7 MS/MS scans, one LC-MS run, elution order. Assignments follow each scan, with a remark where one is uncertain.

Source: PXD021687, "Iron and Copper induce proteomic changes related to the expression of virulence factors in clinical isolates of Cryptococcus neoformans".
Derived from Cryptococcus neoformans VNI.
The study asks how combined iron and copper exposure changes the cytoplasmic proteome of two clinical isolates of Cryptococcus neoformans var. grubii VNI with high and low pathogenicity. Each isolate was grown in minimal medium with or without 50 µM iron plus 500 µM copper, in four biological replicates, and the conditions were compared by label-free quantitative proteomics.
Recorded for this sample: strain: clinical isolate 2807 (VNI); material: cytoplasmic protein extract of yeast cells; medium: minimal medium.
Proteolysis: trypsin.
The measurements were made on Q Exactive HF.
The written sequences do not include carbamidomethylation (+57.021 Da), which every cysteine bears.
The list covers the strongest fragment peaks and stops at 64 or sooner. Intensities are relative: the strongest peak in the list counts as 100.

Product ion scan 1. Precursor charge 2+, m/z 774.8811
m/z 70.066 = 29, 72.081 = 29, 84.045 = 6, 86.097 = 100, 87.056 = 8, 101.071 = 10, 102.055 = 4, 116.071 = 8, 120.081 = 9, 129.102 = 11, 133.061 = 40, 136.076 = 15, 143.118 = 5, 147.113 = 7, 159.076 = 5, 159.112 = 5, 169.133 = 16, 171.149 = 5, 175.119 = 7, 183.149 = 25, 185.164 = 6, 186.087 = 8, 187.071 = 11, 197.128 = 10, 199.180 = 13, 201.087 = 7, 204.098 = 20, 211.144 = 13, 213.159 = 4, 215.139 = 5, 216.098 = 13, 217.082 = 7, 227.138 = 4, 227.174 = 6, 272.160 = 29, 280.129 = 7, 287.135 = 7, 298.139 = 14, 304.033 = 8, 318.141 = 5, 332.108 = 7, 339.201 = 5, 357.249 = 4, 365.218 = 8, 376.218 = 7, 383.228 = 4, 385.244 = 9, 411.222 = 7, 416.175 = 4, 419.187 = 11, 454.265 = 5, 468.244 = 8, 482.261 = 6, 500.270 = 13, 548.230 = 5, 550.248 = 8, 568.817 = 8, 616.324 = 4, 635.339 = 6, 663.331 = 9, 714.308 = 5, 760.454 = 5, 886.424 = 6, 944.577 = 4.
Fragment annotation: 175.119 y1 +R, 886.424 y7, 227.174 b2 +LI, 500.270 b5 +ADS, 663.331 b6 +Y, 482.261 b5-H2O, 199.180 a2, 635.339 a6, 70.066 imm P, 84.045 imm E-H2O, 86.097 imm L/I, 87.056 imm N, 102.055 imm E, 136.076 imm Y
Leading candidate: LIADSYEPEELNR
Confidence: 35%
Could also be: something unlisted [65%]

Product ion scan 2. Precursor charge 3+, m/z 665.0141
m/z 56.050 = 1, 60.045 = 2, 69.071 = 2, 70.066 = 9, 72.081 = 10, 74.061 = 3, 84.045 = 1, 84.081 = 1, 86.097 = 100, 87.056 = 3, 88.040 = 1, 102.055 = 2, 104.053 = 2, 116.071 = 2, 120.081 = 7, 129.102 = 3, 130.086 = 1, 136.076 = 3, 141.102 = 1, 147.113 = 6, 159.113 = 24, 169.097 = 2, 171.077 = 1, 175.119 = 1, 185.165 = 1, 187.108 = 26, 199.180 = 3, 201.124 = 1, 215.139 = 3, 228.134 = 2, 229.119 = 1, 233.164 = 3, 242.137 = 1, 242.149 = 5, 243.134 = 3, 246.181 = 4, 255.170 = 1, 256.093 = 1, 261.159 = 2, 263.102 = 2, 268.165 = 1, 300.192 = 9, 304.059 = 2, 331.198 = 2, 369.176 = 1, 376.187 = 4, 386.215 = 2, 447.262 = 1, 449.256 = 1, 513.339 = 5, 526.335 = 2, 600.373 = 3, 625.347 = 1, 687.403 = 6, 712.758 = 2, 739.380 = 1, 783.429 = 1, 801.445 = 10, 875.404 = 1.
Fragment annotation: no assignments
Leading candidate: unknown

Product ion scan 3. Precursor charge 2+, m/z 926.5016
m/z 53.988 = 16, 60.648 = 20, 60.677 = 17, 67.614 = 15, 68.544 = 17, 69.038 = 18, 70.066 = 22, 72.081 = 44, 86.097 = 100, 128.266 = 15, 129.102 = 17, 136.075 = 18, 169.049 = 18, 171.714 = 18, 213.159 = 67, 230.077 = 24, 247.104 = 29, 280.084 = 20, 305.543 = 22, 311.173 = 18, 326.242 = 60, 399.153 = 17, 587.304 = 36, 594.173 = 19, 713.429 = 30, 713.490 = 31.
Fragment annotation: no assignments
Leading candidate: no peptide assigned

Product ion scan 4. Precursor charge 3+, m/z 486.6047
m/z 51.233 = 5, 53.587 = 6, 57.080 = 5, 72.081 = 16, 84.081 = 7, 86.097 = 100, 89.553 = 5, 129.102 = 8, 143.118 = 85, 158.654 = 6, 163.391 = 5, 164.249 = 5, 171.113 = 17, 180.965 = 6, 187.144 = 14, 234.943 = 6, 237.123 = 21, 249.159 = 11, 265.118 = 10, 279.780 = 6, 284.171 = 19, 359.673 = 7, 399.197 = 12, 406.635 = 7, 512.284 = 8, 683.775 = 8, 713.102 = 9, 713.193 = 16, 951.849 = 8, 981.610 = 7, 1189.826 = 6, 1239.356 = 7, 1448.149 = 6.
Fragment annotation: no assignments
Leading candidate: unknown

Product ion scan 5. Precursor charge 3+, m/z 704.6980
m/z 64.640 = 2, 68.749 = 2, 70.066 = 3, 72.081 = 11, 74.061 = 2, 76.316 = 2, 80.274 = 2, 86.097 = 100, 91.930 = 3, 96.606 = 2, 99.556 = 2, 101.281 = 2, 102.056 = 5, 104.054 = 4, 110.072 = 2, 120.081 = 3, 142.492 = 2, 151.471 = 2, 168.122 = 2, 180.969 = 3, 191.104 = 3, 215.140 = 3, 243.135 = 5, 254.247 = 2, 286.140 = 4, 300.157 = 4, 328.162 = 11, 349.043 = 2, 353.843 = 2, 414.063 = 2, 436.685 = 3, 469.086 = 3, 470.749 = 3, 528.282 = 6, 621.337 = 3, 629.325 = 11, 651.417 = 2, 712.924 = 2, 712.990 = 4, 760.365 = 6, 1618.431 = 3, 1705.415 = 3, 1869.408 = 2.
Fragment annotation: no assignments
Leading candidate: unknown

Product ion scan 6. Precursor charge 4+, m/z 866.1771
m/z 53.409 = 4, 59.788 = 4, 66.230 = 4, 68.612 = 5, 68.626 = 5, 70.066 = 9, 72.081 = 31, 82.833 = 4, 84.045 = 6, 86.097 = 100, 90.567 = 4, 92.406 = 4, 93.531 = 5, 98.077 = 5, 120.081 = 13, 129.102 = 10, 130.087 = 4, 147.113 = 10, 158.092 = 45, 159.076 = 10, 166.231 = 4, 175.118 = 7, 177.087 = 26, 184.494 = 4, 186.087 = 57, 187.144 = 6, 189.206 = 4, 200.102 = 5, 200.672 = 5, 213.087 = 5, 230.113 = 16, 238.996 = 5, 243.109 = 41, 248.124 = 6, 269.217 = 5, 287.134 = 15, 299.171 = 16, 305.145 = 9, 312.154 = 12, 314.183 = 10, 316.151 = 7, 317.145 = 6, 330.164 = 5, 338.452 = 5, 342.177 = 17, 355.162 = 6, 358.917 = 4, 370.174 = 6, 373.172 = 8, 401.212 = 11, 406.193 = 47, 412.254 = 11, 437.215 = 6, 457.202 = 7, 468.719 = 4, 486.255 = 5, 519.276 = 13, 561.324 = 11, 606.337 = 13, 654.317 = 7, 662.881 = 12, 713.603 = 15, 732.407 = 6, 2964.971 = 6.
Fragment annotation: no assignments
Leading candidate: unassigned

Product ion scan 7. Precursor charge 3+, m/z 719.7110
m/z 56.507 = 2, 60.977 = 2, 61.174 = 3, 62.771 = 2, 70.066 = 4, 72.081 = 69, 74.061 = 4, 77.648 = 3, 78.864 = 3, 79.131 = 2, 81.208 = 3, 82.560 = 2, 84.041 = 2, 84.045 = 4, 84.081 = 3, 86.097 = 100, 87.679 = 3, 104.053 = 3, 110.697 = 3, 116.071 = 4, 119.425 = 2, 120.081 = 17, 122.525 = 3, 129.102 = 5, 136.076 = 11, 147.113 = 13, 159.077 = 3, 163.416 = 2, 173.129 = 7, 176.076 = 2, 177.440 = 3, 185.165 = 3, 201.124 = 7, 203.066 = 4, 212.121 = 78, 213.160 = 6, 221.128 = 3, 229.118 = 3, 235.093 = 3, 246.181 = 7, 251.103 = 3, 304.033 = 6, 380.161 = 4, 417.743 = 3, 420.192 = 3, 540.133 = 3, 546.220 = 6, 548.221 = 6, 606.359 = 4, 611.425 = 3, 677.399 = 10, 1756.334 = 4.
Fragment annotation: no assignments
Leading candidate: unidentified